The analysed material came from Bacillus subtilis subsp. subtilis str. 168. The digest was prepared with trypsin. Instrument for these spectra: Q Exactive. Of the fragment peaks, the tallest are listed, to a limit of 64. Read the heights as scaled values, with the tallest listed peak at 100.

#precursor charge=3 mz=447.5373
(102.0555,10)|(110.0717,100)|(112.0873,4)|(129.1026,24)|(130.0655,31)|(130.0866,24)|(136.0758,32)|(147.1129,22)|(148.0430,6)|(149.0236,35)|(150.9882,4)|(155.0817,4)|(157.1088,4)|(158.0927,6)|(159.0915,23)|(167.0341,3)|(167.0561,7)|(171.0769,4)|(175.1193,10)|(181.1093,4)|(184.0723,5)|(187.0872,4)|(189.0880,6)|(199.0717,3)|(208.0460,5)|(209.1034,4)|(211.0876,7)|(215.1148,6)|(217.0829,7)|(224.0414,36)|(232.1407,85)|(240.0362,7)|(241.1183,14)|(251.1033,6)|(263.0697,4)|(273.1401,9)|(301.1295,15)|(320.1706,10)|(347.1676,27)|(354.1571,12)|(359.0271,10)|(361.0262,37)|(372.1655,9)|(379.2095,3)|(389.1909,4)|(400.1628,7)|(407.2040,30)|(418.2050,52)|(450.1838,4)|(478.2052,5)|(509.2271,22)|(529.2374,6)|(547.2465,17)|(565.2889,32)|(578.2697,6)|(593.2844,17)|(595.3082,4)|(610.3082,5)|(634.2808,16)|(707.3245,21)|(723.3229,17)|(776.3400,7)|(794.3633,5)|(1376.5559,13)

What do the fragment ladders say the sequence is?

Neutral mass 1339.590 Da (precursor m/z 447.5373, 3+).

y series from the C-terminal end, starting value H2O + H+ (19.018):
y1 175.1193: +156.1015 = R
y2 232.1407: +57.0214 = G
y3 347.1676: +115.0269 = D
y4 418.2050: +71.0374 = A
y5 547.2465: +129.0415 = E
y6 634.2808: +87.0343 = S
What is left from the last y ion to MH+: 706.32 = an unread stretch

The b ladder begins at 1.007 (a proton) and is read from the N-terminus:
b2 320.1706: +319.1633 = possibly R + Y (order not shown)
b3 407.2040: +87.0334 = S
b4 593.2844: +186.0804 = W
b5 707.3245: +114.0401 = N
b6 794.3633: +87.0388 = S

These steps get as far as <gap 319.1633>SWNSEADGR, leaving the gaps open.

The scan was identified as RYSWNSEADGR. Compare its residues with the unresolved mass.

319.1633 Da is RY, whose residues add up to 319.164.
The whole peptide comes to 1339.591 Da, against 1339.590 measured.

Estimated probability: 99%
Labelled peaks: 175.1193 -> y1 +R | 232.1407 -> y2 +G | 347.1676 -> y3 +D | 418.2050 -> y4 +A | 547.2465 -> y5 +E | 634.2808 -> y6 +S | 320.1706 -> b2 +RY | 407.2040 -> b3 +S | 593.2844 -> b4 +W | 707.3245 -> b5 +N | 794.3633 -> b6 +S | 157.1088 -> y1-H2O | 158.0927 -> y1-NH3 | 215.1148 -> y2-NH3 | 529.2374 -> y5-H2O | 389.1909 -> b3-H2O | 379.2095 -> a3 | 565.2889 -> a4 | 102.0555 -> immonium E | 112.0873 -> immonium R-NH3 | 136.0758 -> immonium Y | 159.0915 -> immonium W